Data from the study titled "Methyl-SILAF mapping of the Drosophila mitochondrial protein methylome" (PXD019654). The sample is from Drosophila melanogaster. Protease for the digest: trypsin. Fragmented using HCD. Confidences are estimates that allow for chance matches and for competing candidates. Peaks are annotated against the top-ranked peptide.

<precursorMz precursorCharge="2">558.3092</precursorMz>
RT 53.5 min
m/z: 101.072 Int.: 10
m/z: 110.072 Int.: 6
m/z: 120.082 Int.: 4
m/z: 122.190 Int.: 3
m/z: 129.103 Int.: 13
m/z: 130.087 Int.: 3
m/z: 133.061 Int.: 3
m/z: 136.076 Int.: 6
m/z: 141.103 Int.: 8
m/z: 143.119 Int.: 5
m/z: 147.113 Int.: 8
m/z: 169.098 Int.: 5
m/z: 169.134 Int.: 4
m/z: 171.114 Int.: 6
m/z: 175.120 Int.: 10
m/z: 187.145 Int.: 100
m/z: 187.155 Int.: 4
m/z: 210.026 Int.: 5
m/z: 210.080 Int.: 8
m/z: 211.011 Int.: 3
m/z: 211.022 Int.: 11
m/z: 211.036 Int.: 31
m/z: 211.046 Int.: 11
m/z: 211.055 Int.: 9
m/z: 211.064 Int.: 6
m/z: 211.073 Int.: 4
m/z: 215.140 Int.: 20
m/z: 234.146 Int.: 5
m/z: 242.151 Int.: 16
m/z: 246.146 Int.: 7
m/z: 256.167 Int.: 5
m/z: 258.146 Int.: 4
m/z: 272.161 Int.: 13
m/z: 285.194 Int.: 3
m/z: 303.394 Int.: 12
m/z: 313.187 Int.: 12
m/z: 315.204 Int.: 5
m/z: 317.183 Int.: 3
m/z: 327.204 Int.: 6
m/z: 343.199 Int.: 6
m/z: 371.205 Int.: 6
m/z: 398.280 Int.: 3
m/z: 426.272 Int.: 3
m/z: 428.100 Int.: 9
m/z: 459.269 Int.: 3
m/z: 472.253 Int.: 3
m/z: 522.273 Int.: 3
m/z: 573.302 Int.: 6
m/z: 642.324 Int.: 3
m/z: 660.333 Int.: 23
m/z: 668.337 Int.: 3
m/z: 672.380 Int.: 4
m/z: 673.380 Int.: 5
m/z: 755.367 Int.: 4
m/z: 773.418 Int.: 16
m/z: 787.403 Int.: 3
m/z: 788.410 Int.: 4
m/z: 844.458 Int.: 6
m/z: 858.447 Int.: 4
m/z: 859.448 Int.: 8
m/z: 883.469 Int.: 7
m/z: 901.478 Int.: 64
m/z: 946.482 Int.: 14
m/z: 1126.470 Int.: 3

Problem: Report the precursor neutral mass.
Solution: 1114.604 Da, the result of (m/z minus 1.00728) times 2.

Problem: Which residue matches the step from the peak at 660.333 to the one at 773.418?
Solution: Measured gap 113.085 versus residue mass 113.084: a match to leucine or isoleucine (L/I).

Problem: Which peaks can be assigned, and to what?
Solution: {"y1+ +K": 147.11, "y2+ +S": 234.15, "y3+ +H": 371.21, "y4+ +T": 472.25, "y5+ +T": 573.30, "y6+ +S": 660.33, "y7+ +L": 773.42, "y8+ +A": 844.46, "y9+ +G": 901.48, "b2+ +TL": 215.14, "b3+ +G": 272.16, "b4+ +A": 343.20, "y1-H2O+": 129.10, "y1-NH3+": 130.09, "y6-H2O+": 642.32, "y9-H2O+": 883.47, "a2+": 187.15, "a4+": 315.20, "internal LG-CO": 143.12, "internal LG": 171.11, "internal LGA": 242.15, "immonium H": 110.07}

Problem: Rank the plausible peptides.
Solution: TLGALSTTHSK
Confidence: 0.99

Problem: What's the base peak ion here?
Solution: You are looking at a2+ at m/z 187.145, which corresponds to the first 2 residues (TL), charge 1+, minus CO.